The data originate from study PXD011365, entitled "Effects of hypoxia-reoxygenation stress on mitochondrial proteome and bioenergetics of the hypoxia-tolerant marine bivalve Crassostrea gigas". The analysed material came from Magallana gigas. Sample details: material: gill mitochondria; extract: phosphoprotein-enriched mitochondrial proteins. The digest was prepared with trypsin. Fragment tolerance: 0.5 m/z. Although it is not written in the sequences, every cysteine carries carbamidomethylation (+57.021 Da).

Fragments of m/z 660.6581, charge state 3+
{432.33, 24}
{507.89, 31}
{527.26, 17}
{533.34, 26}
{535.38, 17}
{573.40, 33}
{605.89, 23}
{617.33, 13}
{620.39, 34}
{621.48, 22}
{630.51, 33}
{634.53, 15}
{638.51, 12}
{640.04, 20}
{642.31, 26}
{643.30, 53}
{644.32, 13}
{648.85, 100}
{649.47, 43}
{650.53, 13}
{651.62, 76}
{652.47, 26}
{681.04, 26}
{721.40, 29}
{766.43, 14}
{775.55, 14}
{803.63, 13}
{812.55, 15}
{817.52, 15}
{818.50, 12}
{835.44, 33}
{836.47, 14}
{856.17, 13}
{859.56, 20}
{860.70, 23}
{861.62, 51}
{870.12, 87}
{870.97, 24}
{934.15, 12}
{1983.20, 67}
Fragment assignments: 432.33 y4+, 507.89 b8++, 533.34 y5+, 573.40 b9++, 617.33 y16-H2O+++ or y16-NH3+++, 620.39 y6+, 630.51 b10++, 681.04 b11++, 721.40 y7+, 803.63 b14++ or y14-H2O++, 812.55 y14++, 835.44 y8+, 836.47 y8+ 13C, 870.12 y15++, 934.15 y16++
Top hit: IQDLREQMMNTSTGSLR
ID confidence: near certain, 99%
Other contenders: -
Chemical formula: C79H138N26O29S2
Calculated monoisotopic mass: 1978.9564 Da
Explained intensity: 37%
Bond coverage: 9 of 16
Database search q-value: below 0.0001
Observed mass: 1978.952 Da